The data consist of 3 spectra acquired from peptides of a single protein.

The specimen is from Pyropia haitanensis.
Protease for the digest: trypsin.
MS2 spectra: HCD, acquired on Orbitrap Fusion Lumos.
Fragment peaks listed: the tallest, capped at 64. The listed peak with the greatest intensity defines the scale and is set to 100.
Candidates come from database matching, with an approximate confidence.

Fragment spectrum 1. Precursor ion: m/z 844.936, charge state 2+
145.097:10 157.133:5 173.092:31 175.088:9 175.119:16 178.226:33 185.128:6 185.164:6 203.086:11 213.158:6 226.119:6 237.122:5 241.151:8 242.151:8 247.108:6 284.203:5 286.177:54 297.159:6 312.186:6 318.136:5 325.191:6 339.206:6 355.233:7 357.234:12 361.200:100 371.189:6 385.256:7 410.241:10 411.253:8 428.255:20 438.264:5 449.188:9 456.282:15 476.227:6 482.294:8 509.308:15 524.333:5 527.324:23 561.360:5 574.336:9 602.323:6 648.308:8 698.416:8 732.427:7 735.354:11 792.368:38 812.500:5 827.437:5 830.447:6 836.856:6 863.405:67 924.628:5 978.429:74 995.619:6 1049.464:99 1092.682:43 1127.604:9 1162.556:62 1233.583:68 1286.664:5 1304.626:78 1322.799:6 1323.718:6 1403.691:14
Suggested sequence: TALVAALADAGSTADWR (firm, 99%)
Fragment annotation:
145.097 10 a2
157.133 5 internal-AL-CO
173.092 31 b2
175.088 9 unknown
175.119 16 y1
178.226 33 unknown
185.128 6 internal-AL
185.164 6 internal-LV-CO
203.086 11 unknown
213.158 6 internal-LV
226.119 6 unknown
237.122 5 unknown
241.151 8 unknown
242.151 8 internal-VAA
247.108 6 unknown
284.203 5 unknown
286.177 54 b3
297.159 6 unknown
312.186 6 unknown
318.136 5 unknown
325.191 6 unknown
339.206 6 unknown
355.233 7 internal-ALVA
357.234 12 unknown
361.200 100 y2
371.189 6 unknown
385.256 7 unknown
410.241 10 unknown
411.253 8 unknown
428.255 20 unknown
438.264 5 unknown
449.188 9 unknown
456.282 15 b5
476.227 6 y3
482.294 8 unknown
509.308 15 b6-H2O
524.333 5 unknown
527.324 23 b6
561.360 5 unknown
574.336 9 unknown
602.323 6 unknown
648.308 8 y5
698.416 8 unknown
732.427 7 unknown
735.354 11 y6
792.368 38 y7
812.500 5 unknown
827.437 5 unknown
830.447 6 unknown
836.856 6 unknown
863.405 67 y8
924.628 5 unknown
978.429 74 y9
995.619 6 unknown
1049.464 99 y10
1092.682 43 unknown
1127.604 9 unknown
1162.556 62 y11
1233.583 68 y12
1286.664 5 unknown
1304.626 78 y13
1322.799 6 unknown
1323.718 6 unknown
1403.691 14 y14

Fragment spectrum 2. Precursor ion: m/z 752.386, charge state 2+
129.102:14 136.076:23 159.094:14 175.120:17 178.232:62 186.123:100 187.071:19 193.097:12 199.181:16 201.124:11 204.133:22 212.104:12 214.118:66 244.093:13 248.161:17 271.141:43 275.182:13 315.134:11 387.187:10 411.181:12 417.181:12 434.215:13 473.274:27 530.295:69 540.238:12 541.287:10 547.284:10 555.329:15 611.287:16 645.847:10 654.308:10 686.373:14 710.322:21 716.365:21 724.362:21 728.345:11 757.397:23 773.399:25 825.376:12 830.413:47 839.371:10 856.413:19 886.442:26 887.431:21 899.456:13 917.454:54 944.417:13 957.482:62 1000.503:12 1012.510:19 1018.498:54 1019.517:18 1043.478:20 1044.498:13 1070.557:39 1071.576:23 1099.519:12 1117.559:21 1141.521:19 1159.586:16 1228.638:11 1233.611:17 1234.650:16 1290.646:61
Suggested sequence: NVGYLAEAMHAVTK (firm, 99%)
Fragment annotation:
129.102 14 y1-H2O
136.076 23 Y immonium
159.094 14 unknown
175.120 17 unknown
178.232 62 unknown
186.123 100 a2
187.071 19 unknown
193.097 12 unknown
199.181 16 unknown
201.124 11 unknown
204.133 22 unknown
212.104 12 unknown
214.118 66 b2
244.093 13 unknown
248.161 17 y2
271.141 43 b3
275.182 13 unknown
315.134 11 unknown
387.187 10 unknown
411.181 12 internal-AMHA
417.181 12 b4-NH3
434.215 13 unknown
473.274 27 unknown
530.295 69 unknown
540.238 12 unknown
541.287 10 unknown
547.284 10 b5
555.329 15 y5
611.287 16 unknown
645.847 10 unknown
654.308 10 unknown
686.373 14 y6
710.322 21 unknown
716.365 21 unknown
724.362 21 unknown
728.345 11 unknown
757.397 23 y7
773.399 25 unknown
825.376 12 unknown
830.413 47 unknown
839.371 10 unknown
856.413 19 unknown
886.442 26 y8
887.431 21 unknown
899.456 13 unknown
917.454 54 unknown
944.417 13 unknown
957.482 62 y9
1000.503 12 unknown
1012.510 19 unknown
1018.498 54 unknown
1019.517 18 unknown
1043.478 20 unknown
1044.498 13 unknown
1070.557 39 y10
1071.576 23 unknown
1099.519 12 unknown
1117.559 21 unknown
1141.521 19 unknown
1159.586 16 unknown
1228.638 11 unknown
1233.611 17 y11
1234.650 16 unknown
1290.646 61 y12

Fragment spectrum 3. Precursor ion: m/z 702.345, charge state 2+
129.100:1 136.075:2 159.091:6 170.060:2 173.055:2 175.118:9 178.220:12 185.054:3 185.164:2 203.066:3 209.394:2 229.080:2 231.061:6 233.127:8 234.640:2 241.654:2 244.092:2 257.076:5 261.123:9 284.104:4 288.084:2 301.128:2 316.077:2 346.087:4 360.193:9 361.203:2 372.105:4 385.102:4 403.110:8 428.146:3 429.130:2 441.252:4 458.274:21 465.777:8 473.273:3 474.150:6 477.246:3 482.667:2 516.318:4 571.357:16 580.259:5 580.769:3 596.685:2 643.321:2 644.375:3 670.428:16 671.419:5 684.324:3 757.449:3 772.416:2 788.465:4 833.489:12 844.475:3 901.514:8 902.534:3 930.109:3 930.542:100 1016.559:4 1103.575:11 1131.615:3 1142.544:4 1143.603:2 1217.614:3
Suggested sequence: DDDGAPYVLPSVR (firm, 99%)
Fragment annotation:
129.100 1 unknown
136.075 2 Y immonium
159.091 6 unknown
170.060 2 unknown
173.055 2 internal-DG
175.118 9 y1
178.220 12 unknown
185.054 3 unknown
185.164 2 unknown
203.066 3 a2
209.394 2 unknown
229.080 2 unknown
231.061 6 b2
233.127 8 internal-PY-CO
234.640 2 unknown
241.654 2 unknown
244.092 2 internal-DGA
257.076 5 unknown
261.123 9 internal-PY
284.104 4 unknown
288.084 2 internal-DDG
301.128 2 unknown
316.077 2 unknown
346.087 4 b3
360.193 9 internal-PYV
361.203 2 unknown
372.105 4 unknown
385.102 4 b4-H2O
403.110 8 b4
428.146 3 unknown
429.130 2 unknown
441.252 4 y4-NH3
458.274 21 y4
465.777 8 y8++
473.273 3 internal-PYVL
474.150 6 b5
477.246 3 unknown
482.667 2 unknown
516.318 4 unknown
571.357 16 y5
580.259 5 unknown
580.769 3 unknown
596.685 2 unknown
643.321 2 unknown
644.375 3 unknown
670.428 16 y6
671.419 5 unknown
684.324 3 unknown
757.449 3 unknown
772.416 2 unknown
788.465 4 unknown
833.489 12 y7
844.475 3 unknown
901.514 8 unknown
902.534 3 unknown
930.109 3 unknown
930.542 100 y8
1016.559 4 unknown
1103.575 11 unknown
1131.615 3 unknown
1142.544 4 unknown
1143.603 2 unknown
1217.614 3 unknown

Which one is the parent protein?
Uncharacterized protein (I4F81_004510, A0ACC3BWH6, Pyropia yezoensis).

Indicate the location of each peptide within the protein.
DDDGAPYVLPSVR (255-267), TALVAALADAGSTADWR (548-564), NVGYLAEAMHAVTK (609-622).

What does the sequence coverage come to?
Sequence coverage: 44/625 residues, 7%.